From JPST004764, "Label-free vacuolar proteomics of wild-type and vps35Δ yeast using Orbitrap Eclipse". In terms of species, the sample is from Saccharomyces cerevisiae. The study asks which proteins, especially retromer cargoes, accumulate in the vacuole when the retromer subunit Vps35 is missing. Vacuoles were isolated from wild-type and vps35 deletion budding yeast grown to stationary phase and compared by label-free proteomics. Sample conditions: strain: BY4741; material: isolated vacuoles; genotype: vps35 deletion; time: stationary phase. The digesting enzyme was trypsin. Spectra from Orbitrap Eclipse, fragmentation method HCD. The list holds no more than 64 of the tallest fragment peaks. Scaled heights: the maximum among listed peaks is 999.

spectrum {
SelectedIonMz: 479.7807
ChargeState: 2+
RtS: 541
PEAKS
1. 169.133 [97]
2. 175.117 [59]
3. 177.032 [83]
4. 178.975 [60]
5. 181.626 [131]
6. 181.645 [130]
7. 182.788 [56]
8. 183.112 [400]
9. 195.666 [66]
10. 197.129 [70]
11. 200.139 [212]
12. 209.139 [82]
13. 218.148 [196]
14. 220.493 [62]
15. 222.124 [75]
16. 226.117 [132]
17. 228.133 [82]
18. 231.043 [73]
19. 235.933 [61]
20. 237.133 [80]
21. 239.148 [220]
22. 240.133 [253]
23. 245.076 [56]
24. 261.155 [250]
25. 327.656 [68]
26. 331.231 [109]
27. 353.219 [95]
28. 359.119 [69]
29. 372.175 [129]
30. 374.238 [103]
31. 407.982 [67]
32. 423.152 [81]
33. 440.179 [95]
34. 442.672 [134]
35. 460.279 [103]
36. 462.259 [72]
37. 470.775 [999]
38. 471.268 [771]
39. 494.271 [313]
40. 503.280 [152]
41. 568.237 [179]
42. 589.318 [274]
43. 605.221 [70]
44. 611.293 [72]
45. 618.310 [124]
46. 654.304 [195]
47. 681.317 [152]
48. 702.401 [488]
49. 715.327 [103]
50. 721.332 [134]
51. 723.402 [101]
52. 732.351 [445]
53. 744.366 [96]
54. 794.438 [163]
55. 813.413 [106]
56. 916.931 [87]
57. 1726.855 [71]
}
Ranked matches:
1) QKIEEIAK 0.99
Mods: none
Chemical formula: C42H75N11O14
Share of listed intensity explained: 45%
Bond coverage: 5 of 7
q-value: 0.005
Fragment ions: {"218.15": "y2", "331.23": "y3", "460.28": "y4", "589.32": "y5", "702.40": "y6", "200.14": "y2-H2O", "239.15": "b2-H2O", "240.13": "b2-NH3", "353.22": "b3-NH3", "611.29": "b5-NH3", "723.40": "b6-H2O", "794.44": "b7-H2O", "470.78": "p-H2O(2+)", "471.27": "p-NH3(2+)", "372.18": "IEE internal"}